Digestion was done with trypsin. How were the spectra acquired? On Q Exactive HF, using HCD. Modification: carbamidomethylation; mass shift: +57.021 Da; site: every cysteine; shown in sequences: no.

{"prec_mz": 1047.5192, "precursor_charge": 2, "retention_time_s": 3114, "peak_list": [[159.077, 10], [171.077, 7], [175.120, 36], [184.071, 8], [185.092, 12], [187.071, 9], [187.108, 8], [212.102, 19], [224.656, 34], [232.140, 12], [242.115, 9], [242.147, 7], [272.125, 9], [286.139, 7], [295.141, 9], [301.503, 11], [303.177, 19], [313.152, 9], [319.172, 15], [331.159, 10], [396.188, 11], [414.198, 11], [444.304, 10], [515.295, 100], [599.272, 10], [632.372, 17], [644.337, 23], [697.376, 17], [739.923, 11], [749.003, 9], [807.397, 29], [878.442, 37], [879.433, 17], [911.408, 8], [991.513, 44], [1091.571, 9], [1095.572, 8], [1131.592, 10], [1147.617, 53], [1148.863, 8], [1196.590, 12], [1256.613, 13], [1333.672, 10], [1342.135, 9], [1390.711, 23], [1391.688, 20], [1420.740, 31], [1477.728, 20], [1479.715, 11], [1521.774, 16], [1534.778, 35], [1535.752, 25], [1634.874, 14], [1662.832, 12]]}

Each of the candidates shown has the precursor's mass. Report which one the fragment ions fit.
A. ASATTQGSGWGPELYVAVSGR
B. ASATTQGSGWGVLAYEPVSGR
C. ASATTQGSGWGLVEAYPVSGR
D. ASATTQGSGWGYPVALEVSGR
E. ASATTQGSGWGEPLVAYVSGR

Result: B, ASATTQGSGWGVLAYEPVSGR. Per candidate, the matched b and y ions number 11 for A, 16 for B, 13 for C, 11 for D and 11 for E.

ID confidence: 99%
Fragment matches: y5 = 515.295, y11 = 1147.617, y9 = 991.513, y8 = 878.442, y1 = 175.120, y15 = 1534.778, y7 = 807.397, y6 = 644.337, y13 = 1390.711, y14 = 1477.728, b3-H2O = 212.102, y3 = 319.172, y16 = 1662.832, y2 = 232.140, b5-H2O = 414.198, y12 = 1333.672, b4 = 331.159, b2 = 159.077, b7-H2O = 599.272, b4-H2O = 313.152, int VS = 187.108